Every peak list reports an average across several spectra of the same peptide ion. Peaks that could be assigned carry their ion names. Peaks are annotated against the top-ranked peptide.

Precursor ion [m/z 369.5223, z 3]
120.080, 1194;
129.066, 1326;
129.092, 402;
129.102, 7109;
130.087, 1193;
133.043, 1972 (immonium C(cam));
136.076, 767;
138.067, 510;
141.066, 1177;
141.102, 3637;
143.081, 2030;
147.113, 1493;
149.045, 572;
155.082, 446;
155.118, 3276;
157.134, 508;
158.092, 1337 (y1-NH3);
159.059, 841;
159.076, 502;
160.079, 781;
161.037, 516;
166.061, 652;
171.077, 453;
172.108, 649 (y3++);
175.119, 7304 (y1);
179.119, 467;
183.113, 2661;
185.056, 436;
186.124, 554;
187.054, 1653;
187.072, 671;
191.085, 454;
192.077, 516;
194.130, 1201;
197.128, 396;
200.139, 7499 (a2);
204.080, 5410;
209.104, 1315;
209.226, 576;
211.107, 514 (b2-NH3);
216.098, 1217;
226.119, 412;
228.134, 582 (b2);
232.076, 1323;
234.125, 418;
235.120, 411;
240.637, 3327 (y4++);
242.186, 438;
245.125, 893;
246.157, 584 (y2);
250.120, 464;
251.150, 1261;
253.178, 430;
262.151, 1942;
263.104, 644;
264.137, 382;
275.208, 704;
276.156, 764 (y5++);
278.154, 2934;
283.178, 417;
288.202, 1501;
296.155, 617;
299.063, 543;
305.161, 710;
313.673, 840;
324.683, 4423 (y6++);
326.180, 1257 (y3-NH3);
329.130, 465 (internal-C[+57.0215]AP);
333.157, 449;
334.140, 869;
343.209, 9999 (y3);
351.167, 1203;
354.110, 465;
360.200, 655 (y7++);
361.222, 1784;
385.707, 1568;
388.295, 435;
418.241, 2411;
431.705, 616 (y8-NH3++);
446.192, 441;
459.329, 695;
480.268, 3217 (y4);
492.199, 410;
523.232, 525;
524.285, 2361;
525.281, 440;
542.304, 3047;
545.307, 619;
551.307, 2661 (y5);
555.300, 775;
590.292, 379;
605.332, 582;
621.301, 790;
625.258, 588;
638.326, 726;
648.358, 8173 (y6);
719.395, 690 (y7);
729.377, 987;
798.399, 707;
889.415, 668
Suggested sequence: NIC[+57.0215]APAHPAR
Confidence in the match: 99%
Chemical formula: C46H75N17O13S | Calculated mass: 1105.5451 Da | Bond coverage: 8 of 9 | Stretches of unproven order: N1-I2

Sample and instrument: In terms of species, the sample is from Escherichia coli. Spectra were acquired by HCD fragmentation.